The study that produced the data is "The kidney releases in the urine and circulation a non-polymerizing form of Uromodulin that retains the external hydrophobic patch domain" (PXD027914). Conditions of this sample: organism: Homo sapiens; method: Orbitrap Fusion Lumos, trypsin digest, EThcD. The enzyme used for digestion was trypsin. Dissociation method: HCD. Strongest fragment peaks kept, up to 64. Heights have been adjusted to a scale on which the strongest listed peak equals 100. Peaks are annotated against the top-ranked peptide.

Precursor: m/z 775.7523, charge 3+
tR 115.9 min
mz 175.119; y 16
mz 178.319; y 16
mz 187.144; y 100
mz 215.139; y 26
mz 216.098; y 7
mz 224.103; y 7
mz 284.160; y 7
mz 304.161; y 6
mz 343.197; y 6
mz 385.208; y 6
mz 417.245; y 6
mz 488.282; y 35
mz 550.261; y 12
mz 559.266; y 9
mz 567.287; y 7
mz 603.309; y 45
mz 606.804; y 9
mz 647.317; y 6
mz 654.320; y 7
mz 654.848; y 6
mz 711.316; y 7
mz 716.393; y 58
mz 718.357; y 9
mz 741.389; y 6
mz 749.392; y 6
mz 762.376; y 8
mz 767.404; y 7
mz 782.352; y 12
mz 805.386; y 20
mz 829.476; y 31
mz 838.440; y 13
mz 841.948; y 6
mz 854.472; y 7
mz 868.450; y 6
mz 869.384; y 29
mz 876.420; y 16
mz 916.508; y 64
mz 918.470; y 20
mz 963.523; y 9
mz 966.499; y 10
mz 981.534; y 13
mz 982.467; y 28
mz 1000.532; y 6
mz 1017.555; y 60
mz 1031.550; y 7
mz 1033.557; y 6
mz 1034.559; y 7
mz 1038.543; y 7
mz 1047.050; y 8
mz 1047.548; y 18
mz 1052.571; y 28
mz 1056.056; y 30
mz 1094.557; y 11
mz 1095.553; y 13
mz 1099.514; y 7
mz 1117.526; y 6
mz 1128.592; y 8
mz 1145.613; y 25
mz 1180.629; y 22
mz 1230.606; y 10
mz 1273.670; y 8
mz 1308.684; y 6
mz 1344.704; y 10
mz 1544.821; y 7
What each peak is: {"y1": 175.119, "y2": 304.161, "y3": 417.245, "y4": 488.282, "y5": 603.309, "y6": 716.393, "y7": 829.476, "y8": 916.508, "y9": 1017.555, "y10": 1145.613, "y11": 1273.670, "y12": 1344.704, "y14": 1544.821, "y19++": 1056.056, "b2": 215.139, "b8": 868.450, "b9": 981.534, "b10": 1052.571, "b11": 1180.629, "b12": 1308.684, "b12++": 654.848, "y9-NH3": 1000.532, "y10-NH3": 1128.592, "y19-H2O++": 1047.050, "y19-NH3++": 1047.548, "b3-H2O": 284.160, "b4-H2O": 385.208, "b9-H2O": 963.523, "b10-H2O": 1034.559, "a2": 187.144, "internal-TLQ": 343.197}
Candidate sequences:
1. TISTLQHSLAQQTSLLDAIER (prob. 99%)
PTMs: none | Precursor error: +0.6 ppm | Share of listed intensity explained: 66% | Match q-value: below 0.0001